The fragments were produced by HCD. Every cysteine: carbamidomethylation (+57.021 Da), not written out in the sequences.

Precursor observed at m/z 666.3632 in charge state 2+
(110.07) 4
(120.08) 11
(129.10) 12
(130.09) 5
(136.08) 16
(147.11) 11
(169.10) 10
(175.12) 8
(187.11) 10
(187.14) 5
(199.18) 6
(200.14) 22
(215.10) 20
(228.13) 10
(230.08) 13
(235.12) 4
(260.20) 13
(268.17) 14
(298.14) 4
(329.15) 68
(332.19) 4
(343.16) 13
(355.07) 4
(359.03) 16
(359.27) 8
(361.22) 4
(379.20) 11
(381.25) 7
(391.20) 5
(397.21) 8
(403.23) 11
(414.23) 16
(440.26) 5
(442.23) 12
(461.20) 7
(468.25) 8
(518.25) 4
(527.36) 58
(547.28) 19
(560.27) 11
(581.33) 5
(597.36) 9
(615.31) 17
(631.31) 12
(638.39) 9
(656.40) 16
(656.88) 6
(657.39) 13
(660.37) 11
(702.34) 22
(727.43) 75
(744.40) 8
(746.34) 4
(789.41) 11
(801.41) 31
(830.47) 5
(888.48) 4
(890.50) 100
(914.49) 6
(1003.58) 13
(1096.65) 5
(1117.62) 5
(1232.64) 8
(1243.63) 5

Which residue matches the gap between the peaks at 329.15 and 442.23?
Spacing 113.08 -> leucine or isoleucine (L/I), residue mass 113.08.

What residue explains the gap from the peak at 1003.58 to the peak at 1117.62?
With a residue mass of 114.04, asparagine (N) matches the gap of 114.04.

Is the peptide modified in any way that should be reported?
No, none to report.

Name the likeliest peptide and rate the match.
VDNLYAEPAVLK (0.99)

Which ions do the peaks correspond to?
890.50 y8+, 727.43 y7+, 329.15 b3+, 527.36 y5+, 200.14 internal NL-CO, 215.10 b2+, 414.23 a4+, 656.40 y6+, 136.08 immonium Y, 268.17 internal PAV, 343.16 internal DNL, 260.20 y2+, 1003.58 y9+, 230.08 internal DN, 129.10 y1-H2O+, 442.23 b4+, 147.11 y1+, 228.13 internal NL, 169.10 internal PA, 187.11 a2+, 638.39 y6-H2O+, 359.27 y3+, 397.21 internal EPAV, 1232.64 y11+, 461.20 internal YAEP, 381.25 internal PAVL, 391.20 internal NLY, 130.09 y1-NH3+, 1117.62 y10+, 298.14 internal AEP

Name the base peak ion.
Peak m/z 890.50 -> y8+: the last 8 residues (YAEPAVLK), charge 1+.

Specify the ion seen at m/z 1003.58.
Peak at m/z 1003.58, assigned y9+: the last 9 residues (LYAEPAVLK), charge 1+.

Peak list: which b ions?
b2, b3 and b4.

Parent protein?
Ribose-phosphate pyrophosphokinase 1 (PRPS1, P60891), residues 142 to 153.